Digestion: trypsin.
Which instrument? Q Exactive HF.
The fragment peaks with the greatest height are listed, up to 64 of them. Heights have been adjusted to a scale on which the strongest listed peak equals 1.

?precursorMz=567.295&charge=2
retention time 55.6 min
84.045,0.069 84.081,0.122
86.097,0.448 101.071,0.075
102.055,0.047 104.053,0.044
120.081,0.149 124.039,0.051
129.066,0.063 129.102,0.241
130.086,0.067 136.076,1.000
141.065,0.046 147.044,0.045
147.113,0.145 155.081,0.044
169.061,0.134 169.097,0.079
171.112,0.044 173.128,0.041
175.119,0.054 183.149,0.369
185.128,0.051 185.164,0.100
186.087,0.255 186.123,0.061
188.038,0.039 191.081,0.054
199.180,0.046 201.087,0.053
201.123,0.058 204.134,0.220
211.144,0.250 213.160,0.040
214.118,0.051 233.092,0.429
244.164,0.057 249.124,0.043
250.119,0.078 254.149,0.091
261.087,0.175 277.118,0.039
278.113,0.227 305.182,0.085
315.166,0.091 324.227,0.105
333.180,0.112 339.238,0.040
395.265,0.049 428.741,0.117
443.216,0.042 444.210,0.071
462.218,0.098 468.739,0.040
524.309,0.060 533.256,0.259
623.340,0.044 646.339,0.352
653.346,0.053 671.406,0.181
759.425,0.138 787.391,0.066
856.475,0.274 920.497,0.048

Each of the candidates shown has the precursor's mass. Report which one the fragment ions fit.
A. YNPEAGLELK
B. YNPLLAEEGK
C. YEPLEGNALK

B, namely YNPLLAEEGK.

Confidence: 99%
Labelled peaks: 84.045 is E-H2O immonium; 84.081 is K-NH3 immonium; 86.097 is L/I immonium; 102.055 is E immonium; 129.102 is y1-H2O; 130.086 is y1-NH3; 136.076 is Y immonium; 147.113 is y1; 183.149 is internal-PL-CO; 185.128 is internal-LA; 186.123 is y2-H2O; 201.087 is internal-AE; 204.134 is y2; 211.144 is internal-PL; 250.119 is a2; 261.087 is b2-NH3; 278.113 is b2; 315.166 is y3-H2O; 324.227 is internal-PLL; 333.180 is y3; 395.265 is internal-PLLA; 428.741 is y8²⁺; 443.216 is internal-LAEE; 444.210 is y4-H2O; 462.218 is y4; 524.309 is internal-PLLAE; 533.256 is y5; 646.339 is y6; 653.346 is internal-PLLAEE; 759.425 is y7; 856.475 is y8